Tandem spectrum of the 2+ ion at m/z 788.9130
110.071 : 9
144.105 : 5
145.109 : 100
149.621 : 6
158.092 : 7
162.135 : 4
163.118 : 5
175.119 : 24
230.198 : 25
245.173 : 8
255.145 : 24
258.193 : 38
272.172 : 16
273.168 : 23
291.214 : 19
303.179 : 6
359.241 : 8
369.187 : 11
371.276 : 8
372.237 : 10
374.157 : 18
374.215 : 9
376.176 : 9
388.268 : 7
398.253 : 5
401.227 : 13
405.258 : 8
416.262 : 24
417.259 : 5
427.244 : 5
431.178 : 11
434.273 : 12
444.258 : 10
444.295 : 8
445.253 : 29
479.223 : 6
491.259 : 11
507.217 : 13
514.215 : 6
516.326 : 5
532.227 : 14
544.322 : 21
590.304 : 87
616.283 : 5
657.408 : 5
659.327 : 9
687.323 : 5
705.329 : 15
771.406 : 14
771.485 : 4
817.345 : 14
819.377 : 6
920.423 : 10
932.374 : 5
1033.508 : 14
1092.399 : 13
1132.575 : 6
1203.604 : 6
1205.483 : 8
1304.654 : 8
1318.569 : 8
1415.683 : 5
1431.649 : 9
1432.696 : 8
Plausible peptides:
#1 [+144.1021]-QTAVITNN[+0.9840]GFNPR (almost certain)
Mods: an iTRAQ 4-plex tag on the N-terminus and deamidation on N8
Precursor error: -0.8 ppm
Matched intensity: 51%
Bond coverage: 10 of 12
From protein: 1-phosphatidylinositol 4,5-bisphosphate phosphodiesterase delta-1 (Plcd1, Q8R3B1)
Organism: Mus musculus
Observed mass: 1575.811 Da
Order not shown by the fragments: G9-N11
Interpreted peaks: y1 at 175.12, y2 at 272.17, y5 at 590.30, y6 at 705.33, y7 at 819.38, y8 at 920.42, y9 at 1033.51, y10 at 1132.58, y11 at 1203.60, y12 at 1304.65, b1 at 273.17, b2 at 374.22, b3 at 445.25, b4 at 544.32, b5 at 657.41, y1-NH3 at 158.09, y2-NH3 at 255.15, y3-NH3 at 369.19, b3-H2O at 427.24, a1 at 245.17, a3 at 417.26, a4 at 516.33, whole tag at 145.11

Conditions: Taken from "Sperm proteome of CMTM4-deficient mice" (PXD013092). Sample origin: Mus musculus. Recorded for this sample: material: sperm; itraq mix: Cmtm4 knockout and wild type. Proteins were subjected to digestion with trypsin. The data come from Q Exactive.